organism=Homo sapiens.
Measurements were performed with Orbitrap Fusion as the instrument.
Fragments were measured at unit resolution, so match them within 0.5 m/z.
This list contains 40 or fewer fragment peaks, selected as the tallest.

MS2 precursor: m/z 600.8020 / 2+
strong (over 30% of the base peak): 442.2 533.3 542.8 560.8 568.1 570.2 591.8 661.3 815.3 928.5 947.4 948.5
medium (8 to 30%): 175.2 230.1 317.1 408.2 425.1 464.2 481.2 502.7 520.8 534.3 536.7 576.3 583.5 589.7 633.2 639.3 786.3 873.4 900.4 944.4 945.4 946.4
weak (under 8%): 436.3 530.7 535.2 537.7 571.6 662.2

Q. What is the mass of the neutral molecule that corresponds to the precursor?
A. The expression (m/z − 1.00728) × 2 evaluates to 1199.589 Da.

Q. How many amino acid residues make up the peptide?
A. 8 amino acid residues.

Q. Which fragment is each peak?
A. 175.2 -> y1 +R | 442.2 -> y4 +PGL | 570.2 -> y5 +Q | 317.1 -> b1 +(tmt)-S | 464.2 -> b2 +F | 425.1 -> y4-NH3 | 639.3 -> y6-H3PO4 | 786.3 -> y7-H3PO4 | 533.3 -> b3-H3PO4 | 661.3 -> b4-H3PO4 | 815.3 -> b6-H3PO4 | 928.5 -> b7-H3PO4 | 436.3 -> a2 | 591.8 -> p-H2O(2+) | 534.3 -> b3-H3PO4 13C | 662.2 -> b4-H3PO4 13C

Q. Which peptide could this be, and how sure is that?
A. (tmt)-SFS(ph)QPGLR
Posterior probability: 99%
Other possibilities: none

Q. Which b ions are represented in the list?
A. b1 and b2.

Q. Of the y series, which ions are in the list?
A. y1, y4 and y5.